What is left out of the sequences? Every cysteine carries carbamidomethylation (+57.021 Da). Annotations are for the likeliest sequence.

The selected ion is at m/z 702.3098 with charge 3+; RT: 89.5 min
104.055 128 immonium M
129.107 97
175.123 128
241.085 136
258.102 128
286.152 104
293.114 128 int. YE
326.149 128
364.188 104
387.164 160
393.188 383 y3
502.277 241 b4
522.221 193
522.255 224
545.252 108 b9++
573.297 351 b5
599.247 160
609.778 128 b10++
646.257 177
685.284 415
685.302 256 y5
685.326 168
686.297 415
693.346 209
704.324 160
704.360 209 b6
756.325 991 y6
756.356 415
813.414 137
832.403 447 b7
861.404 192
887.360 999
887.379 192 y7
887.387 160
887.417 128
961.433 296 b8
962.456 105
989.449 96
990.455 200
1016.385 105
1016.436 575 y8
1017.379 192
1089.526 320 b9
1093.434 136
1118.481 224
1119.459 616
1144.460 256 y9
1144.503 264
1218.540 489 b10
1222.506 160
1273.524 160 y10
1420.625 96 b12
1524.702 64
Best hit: KMELAMQEQEMAYEMSR
Reliability: secure
Alternatives: n/a
PTMs: none
Elemental formula: C86H141N23O30S4
Theoretical neutral mass: 2103.9098 Da
Precursor error: -1.0 ppm
Explained intensity: 44%
Bond coverage: 10 of 16
Species: Fasciola hepatica
Precursor neutral mass: 2103.908 Da
Residues whose order the peaks leave open: K1-L4, Y13-E14, M15-R17

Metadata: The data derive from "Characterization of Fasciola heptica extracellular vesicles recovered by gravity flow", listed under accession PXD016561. Sample: Fasciola hepatica. Conditions of this sample: material: extracellular vesicles from excretory-secretory products; time: adult stage, 5 h culture; extract: gravity flow dialysis isolation. The protease used was trypsin.